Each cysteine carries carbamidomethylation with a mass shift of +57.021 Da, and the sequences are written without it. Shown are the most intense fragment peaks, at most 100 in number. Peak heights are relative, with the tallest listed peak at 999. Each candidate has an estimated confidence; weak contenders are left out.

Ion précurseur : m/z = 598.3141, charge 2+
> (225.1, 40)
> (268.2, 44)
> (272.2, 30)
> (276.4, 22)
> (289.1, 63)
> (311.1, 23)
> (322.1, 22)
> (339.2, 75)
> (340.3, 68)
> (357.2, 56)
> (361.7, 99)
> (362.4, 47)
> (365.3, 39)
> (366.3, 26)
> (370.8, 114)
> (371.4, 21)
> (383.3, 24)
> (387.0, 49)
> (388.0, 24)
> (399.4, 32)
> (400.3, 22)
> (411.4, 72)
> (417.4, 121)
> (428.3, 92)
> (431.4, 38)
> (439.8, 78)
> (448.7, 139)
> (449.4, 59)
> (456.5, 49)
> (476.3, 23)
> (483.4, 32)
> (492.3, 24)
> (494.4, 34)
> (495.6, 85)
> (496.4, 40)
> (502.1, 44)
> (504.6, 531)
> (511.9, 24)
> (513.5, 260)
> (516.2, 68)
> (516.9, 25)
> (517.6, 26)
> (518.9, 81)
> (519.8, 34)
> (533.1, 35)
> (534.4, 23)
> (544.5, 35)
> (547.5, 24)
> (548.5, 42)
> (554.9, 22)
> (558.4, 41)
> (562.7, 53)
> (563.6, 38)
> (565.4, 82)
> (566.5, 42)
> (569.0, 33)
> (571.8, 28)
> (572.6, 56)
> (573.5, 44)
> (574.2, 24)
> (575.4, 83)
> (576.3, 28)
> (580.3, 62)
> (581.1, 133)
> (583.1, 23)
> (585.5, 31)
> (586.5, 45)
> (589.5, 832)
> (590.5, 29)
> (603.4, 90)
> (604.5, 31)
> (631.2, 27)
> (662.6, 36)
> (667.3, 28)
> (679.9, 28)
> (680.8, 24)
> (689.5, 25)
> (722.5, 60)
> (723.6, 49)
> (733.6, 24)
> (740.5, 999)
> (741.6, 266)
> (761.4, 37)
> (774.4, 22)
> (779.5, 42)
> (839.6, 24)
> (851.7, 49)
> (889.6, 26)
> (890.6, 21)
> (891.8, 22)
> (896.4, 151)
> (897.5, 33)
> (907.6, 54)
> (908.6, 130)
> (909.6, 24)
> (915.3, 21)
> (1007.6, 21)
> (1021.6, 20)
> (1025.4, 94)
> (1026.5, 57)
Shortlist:
  AVEGVHSVQNR: high
Modifications: none
Calculated mass: 1194.6105 Da
Bond coverage: 9 of 10
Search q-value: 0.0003
Stretches of unproven order: A1-V2
What each peak is:
ion	m/z
y2	289.1
b4-H2O	339.2
b4	357.2
y6-H2O²⁺	361.7
y6²⁺	370.8
y3	417.4
a5	428.3
y8²⁺	448.7
y9-H2O²⁺	504.6
y9²⁺	513.5
y4	516.2
a6	565.4
b6-H2O	575.4
b6-H2O isotope	576.3
p-H2O²⁺	589.5
y5	603.4
y5 isotope	604.5
y6	740.5
y6 isotope	741.6
b8-H2O	761.4
b8	779.5
y8	896.4
y8 isotope	897.5
b9	907.6
b10	1021.6
y9	1025.4
y9 isotope	1026.5

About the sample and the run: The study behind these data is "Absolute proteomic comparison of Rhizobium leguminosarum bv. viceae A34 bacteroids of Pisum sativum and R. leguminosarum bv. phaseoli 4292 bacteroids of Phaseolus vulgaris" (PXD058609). The sample was digested using trypsin. How were the spectra acquired? On LTQ Orbitrap, using CID. Fragment m/z values are accurate only to about 0.5.